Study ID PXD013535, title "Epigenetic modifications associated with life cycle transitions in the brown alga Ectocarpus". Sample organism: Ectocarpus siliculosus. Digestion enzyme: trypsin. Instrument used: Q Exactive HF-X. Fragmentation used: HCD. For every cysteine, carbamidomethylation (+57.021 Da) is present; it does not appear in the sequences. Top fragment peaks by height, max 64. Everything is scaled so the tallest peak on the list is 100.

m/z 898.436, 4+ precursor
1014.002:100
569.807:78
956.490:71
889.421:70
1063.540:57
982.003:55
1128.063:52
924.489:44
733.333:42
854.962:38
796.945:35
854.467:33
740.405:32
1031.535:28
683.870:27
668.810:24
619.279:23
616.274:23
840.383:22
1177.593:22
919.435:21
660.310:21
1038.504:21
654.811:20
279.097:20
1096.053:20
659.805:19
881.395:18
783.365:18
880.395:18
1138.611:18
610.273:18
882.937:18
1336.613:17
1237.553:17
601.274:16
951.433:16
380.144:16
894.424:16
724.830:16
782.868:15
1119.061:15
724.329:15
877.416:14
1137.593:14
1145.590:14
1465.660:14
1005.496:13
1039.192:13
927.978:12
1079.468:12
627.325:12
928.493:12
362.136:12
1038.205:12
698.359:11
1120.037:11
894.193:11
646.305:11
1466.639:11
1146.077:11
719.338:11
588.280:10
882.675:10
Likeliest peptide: YDTVHGKYDGTVEVDGM(+15.99)DLILDGQRVPTSHTR
Estimated probability: 99%
Alternatives: nothing close
Matched intensity: 76%; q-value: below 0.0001; Protein: Glyceraldehyde-3-phosphate dehydrogenase (GAP, D7FSU9); Protein positions: 90-121; Species: Ectocarpus siliculosus; Measured neutral mass: 3589.715 Da; Order not shown by the fragments: Y1-D2, V4-H5, G6-D9, G10-T11, G23-V26, P27-R32
What each peak is: {"1014.002": "y18 2+", "569.807": "y10 2+", "956.490": "y17 2+", "1063.540": "y19 2+", "982.003": "y18-CH4SO 2+", "1128.063": "y20 2+", "924.489": "y17-CH4SO 2+", "733.333": "b13 2+", "854.962": "y15 2+ isotope", "796.945": "y14 2+", "854.467": "y15 2+", "740.405": "y13 2+", "1031.535": "y19-CH4SO 2+", "683.870": "y12 2+", "668.810": "b12 2+", "619.279": "b11 2+", "616.274": "b5", "840.383": "b15 2+", "1177.593": "y21 2+", "660.310": "b12-H2O 2+ isotope", "279.097": "b2", "1096.053": "y20-CH4SO 2+", "659.805": "b12-H2O 2+", "783.365": "b14 2+ isotope", "1138.611": "y10", "610.273": "b11-H2O 2+", "1336.613": "b12", "1237.553": "b11", "380.144": "b3", "724.830": "b13-H2O 2+ isotope", "782.868": "b14 2+", "1119.061": "y20-H2O 2+", "724.329": "b13-H2O 2+", "1145.590": "y21-CH4SO 2+", "1465.660": "b13", "1005.496": "y18-NH3 2+", "927.978": "y16 2+", "1079.468": "b9", "627.325": "y11 2+", "362.136": "b3-H2O", "698.359": "y6", "588.280": "a5"}